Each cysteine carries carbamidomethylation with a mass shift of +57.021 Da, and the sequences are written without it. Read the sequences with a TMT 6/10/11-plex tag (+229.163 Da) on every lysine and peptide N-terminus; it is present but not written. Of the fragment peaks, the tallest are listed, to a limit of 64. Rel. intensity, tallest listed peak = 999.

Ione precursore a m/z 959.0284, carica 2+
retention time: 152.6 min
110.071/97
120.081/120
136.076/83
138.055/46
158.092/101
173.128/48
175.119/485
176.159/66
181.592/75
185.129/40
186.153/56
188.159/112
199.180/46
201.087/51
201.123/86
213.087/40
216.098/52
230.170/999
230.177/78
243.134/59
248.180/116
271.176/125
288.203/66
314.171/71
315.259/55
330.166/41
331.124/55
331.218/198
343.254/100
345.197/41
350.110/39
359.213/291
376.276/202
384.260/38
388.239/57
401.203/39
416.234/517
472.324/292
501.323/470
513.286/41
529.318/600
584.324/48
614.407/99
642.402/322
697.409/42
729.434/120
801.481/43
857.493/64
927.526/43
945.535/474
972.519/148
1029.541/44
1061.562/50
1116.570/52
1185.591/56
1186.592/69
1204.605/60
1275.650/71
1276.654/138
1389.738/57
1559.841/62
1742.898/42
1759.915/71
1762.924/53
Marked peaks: 158.09 y1-NH3, 173.13 int(IS-CO), 175.12 y1, 185.13 int(AL), 201.09 int(EA), 201.12 int(IS), 216.10 int(SQ), 230.17 tag ion, 243.13 int(LE), 271.18 y2-NH3, 288.20 y2, 314.17 int(LEA), 330.17 int(SLE), 331.12 int(SQD), 331.22 a1, 359.21 b1, 384.26 y3-NH3, 388.24 a2, 401.20 int(SLEA), 416.23 b2, 472.32 y4, 501.32 a3, 529.32 b3, 614.41 a4, 642.40 b4, 729.43 b5, 801.48 y7, 857.49 b6, 927.53 y9-H2O, 945.54 y9, 972.52 b7, 1029.54 b8, 1116.57 b9, 1185.59 b10-H2O, 1186.59 b10-H2O 13C, 1275.65 y12
Top hit: EGLISQDGSSLEALLR, 0.99
PTMs: only the fixed ones
Elemental formula: C79[13C]4H142N21[15N]O29
Matched intensity: 76%
Cleavages seen: 12 of 15
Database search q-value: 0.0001
Neutral mass: 1916.042 Da
Order not fixed by the main ion series: S10-E12, A13-L14

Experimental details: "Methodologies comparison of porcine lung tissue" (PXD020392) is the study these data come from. This sample is of Sus scrofa domesticus origin. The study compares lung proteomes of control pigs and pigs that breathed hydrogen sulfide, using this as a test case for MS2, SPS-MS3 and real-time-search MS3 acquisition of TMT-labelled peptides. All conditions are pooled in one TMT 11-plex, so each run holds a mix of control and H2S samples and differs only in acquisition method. Conditions of this sample: material: lung tissue; tmt mix: control and hydrogen sulfide inhalation lung samples; fraction: fraction 4. The proteins were cleaved with trypsin. Spectra from Orbitrap Fusion Lumos, fragmentation method HCD.